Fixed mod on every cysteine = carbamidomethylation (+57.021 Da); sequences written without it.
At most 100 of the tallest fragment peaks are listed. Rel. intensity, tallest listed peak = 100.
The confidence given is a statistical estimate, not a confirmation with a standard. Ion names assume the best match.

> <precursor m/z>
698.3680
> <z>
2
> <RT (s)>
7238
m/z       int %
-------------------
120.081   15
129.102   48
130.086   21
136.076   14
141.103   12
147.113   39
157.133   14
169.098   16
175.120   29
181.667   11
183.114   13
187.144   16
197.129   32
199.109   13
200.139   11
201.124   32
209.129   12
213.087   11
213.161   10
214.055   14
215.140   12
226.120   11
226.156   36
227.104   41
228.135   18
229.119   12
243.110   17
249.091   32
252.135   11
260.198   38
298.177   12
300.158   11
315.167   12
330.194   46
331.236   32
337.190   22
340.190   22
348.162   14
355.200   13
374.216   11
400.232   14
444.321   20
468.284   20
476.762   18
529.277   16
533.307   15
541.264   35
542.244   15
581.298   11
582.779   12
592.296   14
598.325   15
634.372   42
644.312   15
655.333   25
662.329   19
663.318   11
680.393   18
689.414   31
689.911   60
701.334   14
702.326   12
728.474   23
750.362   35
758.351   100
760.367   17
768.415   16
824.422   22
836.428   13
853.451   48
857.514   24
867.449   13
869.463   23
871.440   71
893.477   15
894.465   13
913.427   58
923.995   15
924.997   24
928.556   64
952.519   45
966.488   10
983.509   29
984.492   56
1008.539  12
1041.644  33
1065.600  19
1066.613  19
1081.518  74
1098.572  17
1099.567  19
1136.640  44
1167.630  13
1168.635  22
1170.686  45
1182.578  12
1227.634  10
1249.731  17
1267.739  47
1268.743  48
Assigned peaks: 175.12 y1, 542.24 y4, 655.33 y5, 768.42 y6, 869.46 y7, 983.51 y8, 1167.63 y10, 229.12 b2, 300.16 b3, 966.49 y8-NH3, 201.12 a2, 120.08 immonium F
Sequence: EVALNTIIFM(+31.99)GR
Conf.: 0.40
Close rivals: nothing close

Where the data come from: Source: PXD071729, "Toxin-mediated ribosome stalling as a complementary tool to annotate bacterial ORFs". In terms of species, the sample is from Mycobacterium tuberculosis H37Rv. The sample was digested using trypsin. Recorded on Orbitrap Eclipse.